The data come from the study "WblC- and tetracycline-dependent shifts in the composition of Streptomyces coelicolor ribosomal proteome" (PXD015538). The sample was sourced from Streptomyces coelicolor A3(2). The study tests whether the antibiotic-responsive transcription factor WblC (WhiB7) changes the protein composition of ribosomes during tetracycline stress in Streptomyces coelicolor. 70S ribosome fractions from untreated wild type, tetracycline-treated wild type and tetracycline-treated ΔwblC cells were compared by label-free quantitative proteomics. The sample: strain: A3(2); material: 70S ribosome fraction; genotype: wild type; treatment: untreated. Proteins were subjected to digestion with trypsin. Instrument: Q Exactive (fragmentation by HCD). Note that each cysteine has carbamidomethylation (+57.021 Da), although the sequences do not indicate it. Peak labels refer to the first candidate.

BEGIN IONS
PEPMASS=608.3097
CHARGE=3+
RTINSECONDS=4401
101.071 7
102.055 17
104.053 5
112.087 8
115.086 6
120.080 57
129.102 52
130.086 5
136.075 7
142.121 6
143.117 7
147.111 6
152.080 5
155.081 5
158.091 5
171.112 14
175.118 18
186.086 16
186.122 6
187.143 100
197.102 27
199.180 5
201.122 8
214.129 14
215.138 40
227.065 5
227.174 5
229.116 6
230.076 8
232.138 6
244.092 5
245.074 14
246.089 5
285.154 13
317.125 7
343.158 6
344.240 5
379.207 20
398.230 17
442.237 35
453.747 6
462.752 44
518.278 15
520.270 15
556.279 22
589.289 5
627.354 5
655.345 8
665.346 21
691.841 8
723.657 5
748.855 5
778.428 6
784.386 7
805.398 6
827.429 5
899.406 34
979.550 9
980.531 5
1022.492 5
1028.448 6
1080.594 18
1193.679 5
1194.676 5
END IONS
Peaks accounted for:
y1: 175.118
y2: 232.138
y3: 379.207
y6 2+: 398.230
y7 2+: 462.752
y8 2+: 520.270
y12 2+: 748.855
y13 2+: 805.398
b2: 214.129
b4: 442.237
b5: 556.279
b6: 655.345
b7: 784.386
b8: 899.406
b9: 1028.448
y1-NH3: 158.091
y4-NH3: 518.278
y5-NH3: 665.346
y6-NH3: 778.428
y7-H2O 2+: 453.747
y8-NH3: 1022.492
b2-NH3: 197.102
a6: 627.354
int(LD-CO): 201.122
int(ED-H2O): 227.065
int(LD): 229.116
int(DN): 230.076
int(ED): 245.074
int(LDN): 343.158
immonium E: 102.055
immonium R-NH3: 112.087
immonium F: 120.080
Sequence: GRLDNVEDELFRFGR (0.99)
Formula: C79H123N25O25 | Calculated mass: 1821.9122 Da | Error: -2.7 ppm | Matched intensity: 55% | Bond coverage: 11 of 14 | Organism: Streptomyces coelicolor | Measured neutral mass: 1821.907 Da | Residues whose order the peaks leave open: G1-R2, L10-R12